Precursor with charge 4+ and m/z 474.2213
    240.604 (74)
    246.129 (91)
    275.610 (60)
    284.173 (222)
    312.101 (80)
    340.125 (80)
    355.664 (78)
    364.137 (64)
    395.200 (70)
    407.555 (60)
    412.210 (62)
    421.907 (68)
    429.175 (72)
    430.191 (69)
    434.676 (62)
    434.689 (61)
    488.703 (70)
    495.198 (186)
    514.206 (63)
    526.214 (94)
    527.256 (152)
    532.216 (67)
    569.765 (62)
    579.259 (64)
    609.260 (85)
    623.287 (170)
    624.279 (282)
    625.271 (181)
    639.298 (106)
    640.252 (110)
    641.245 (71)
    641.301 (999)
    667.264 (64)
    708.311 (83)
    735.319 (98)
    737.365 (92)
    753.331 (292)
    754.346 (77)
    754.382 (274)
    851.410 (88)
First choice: NC[Carbamidomethyl]LSHDWNLINNEHK - 0.90
Modified residues: carbamidomethylation on C2 | Theoretical neutral mass: 1892.8588 Da | Backbone bonds with an ion: 5 of 14 | Protein: MRG domain-containing protein (XAT740_LOCUS50904, A0A816CV75) | Protein positions: 163-177 | Precursor neutral mass: 1892.856 Da | Order not fixed by the main ion series: N1-N8, N12-E13, H14-K15
Marked peaks:
    240.604 (74) none
    246.129 (91) none
    275.610 (60) none
    284.173 (222) y2
    312.101 (80) none
    340.125 (80) internal-SHD
    355.664 (78) none
    364.137 (64) none
    395.200 (70) y3-H2O
    407.555 (60) none
    412.210 (62) none
    421.907 (68) none
    429.175 (72) none
    430.191 (69) none
    434.676 (62) none
    434.689 (61) none
    488.703 (70) none
    495.198 (186) internal-NNEH
    514.206 (63) b8++
    526.214 (94) none
    527.256 (152) y4
    532.216 (67) none
    569.765 (62) none
    579.259 (64) none
    609.260 (85) none
    623.287 (170) y5-H2O
    624.279 (282) y5-NH3
    625.271 (181) none
    639.298 (106) none
    640.252 (110) none
    641.245 (71) none
    641.301 (999) y5
    667.264 (64) none
    708.311 (83) none
    735.319 (98) none
    737.365 (92) y6-NH3
    753.331 (292) none
    754.346 (77) none
    754.382 (274) y6
    851.410 (88) none

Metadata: The sample comes from Adineta vaga. Sample conditions: material: whole animal soluble protein extract. Digestion enzyme: trypsin. Acquisition instrument: timsTOF Pro.